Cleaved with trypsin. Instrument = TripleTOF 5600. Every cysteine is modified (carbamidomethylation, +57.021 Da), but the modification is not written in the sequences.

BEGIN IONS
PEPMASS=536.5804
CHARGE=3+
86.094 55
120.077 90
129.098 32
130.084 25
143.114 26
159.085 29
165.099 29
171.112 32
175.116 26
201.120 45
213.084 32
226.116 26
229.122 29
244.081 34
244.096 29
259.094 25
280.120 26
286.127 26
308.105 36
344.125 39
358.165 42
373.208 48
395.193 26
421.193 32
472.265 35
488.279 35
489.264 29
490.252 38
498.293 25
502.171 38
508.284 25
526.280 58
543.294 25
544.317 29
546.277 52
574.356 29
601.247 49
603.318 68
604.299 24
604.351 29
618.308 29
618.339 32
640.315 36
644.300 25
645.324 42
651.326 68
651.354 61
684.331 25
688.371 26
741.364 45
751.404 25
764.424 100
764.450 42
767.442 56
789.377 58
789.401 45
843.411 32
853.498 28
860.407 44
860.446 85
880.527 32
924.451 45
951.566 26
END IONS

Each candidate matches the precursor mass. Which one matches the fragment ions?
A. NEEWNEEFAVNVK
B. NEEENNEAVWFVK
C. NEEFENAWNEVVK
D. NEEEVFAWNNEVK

Candidate D.

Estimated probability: 99%
Fragment annotation:
y1-NH3	130.084
b2	244.096
y6 2+	395.193
y4	489.264
b4	502.171
b5	601.247
y5	603.318
y10 2+	618.308
y6	789.377
y7-NH3	843.411